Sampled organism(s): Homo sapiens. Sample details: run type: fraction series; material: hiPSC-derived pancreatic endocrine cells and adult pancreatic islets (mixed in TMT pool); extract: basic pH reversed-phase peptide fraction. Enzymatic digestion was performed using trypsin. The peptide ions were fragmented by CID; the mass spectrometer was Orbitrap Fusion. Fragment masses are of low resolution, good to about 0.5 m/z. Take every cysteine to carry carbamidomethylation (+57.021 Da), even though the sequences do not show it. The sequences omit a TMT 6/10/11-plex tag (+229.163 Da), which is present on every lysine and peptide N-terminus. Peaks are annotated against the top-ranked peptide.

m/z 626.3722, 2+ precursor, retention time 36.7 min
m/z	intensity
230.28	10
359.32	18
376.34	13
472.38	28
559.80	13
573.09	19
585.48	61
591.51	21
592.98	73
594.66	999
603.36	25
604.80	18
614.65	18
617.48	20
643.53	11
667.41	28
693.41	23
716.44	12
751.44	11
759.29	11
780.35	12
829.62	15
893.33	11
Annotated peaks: 376.34 [y1] | 667.41 [y4] | 472.38 [b2] | 585.48 [b3]
Rank 1: ELIGSM(+15.99)K (confidence 75%); or EIYPGSK (confidence 10%)
Precursor neutral mass: 1250.730 Da